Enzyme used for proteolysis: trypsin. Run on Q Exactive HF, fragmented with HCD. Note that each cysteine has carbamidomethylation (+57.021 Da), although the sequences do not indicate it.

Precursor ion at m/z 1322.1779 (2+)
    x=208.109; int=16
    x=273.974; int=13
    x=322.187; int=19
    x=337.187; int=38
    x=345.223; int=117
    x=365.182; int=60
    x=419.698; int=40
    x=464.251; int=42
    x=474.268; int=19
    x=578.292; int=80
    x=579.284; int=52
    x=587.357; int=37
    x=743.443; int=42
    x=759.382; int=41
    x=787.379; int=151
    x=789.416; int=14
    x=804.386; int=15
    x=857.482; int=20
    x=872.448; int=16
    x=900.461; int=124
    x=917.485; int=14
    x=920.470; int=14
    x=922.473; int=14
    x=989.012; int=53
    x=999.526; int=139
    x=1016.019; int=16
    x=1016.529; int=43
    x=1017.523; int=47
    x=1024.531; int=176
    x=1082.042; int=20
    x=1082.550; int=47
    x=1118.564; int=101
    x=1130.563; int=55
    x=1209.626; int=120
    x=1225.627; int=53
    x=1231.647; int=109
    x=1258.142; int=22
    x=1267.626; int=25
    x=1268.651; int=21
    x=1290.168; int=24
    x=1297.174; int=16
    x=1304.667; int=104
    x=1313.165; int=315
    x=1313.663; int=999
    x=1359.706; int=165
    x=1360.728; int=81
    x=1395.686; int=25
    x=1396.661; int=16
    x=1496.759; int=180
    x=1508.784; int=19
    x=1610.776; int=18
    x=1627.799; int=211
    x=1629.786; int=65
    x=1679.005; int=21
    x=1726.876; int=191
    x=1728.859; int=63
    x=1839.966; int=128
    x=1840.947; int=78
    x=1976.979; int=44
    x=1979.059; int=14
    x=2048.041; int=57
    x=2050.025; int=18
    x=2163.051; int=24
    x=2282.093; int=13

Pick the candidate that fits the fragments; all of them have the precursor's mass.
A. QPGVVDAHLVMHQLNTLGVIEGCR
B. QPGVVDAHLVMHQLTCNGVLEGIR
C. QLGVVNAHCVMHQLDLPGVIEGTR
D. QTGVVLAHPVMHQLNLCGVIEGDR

B
Number of matched b and y ions: 18 for A, 23 for B, 1 for C and 1 for D.

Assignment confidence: secure
Peak labels:
208.11,b2-H2O+
322.19,AHL internal
345.22,y3+
365.18,b4-NH3+
464.25,b5-NH3+
474.27,y4+
578.29,b6-H2O+
579.28,b6-NH3+
587.36,y5+
743.44,y7+
787.38,b8-NH3+
804.39,b8+
857.48,y8+
900.46,b9-NH3+
917.49,b9+
920.47,y16++
989.01,y17++
999.53,b10-NH3+
1016.02,y18-NH3++
1017.52,y9+
1024.53,y18++
1082.04,y19++
1082.55,y19++ iso1
1118.56,y10+
1130.56,b11-NH3+
1209.63,y22++
1231.65,y11+
1258.14,y23++
1267.63,b12-NH3+
1313.17,precursor-H2O++
1313.66,precursor-NH3++
1359.71,y12+
1395.69,b13-NH3+
1496.76,y13+
1508.78,b14-NH3+
1610.78,y14-NH3+
1627.80,y14+
1726.88,y15+
1839.97,y16+
2048.04,y18+
2163.05,y19+
2282.09,b21-NH3+